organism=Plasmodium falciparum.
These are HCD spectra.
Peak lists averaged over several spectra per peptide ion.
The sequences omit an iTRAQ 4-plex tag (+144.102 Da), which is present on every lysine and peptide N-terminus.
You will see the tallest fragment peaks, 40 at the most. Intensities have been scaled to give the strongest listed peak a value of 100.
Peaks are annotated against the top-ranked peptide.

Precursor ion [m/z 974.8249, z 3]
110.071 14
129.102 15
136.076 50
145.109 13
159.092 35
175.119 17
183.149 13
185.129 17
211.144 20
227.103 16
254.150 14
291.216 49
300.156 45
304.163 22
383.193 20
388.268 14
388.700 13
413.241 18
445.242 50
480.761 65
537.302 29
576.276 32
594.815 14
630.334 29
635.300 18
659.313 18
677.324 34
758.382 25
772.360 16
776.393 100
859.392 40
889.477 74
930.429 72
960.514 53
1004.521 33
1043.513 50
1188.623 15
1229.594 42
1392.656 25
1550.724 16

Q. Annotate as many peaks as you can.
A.
110.071: imm H
136.076: imm Y
145.109: intact tag
159.092: imm W
175.119: y1
185.129: int. IA
300.156: int. ALD
304.163: y2
413.241: int. IALD
576.276: b4
635.300: y5
659.313: b5-H2O
677.324: b5
758.382: b6-H2O
772.360: y6
776.393: b6
859.392: y7
889.477: b7
930.429: y8
960.514: b8
1043.513: y9
1188.623: b10
1229.594: y10
1392.656: y11
1550.724: y13

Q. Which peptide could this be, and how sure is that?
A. STQDTVIALDALSAYWIASHTTEER
Certainty: firm, 99%

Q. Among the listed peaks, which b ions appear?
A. b4, b5, b6, b7, b8 and b10.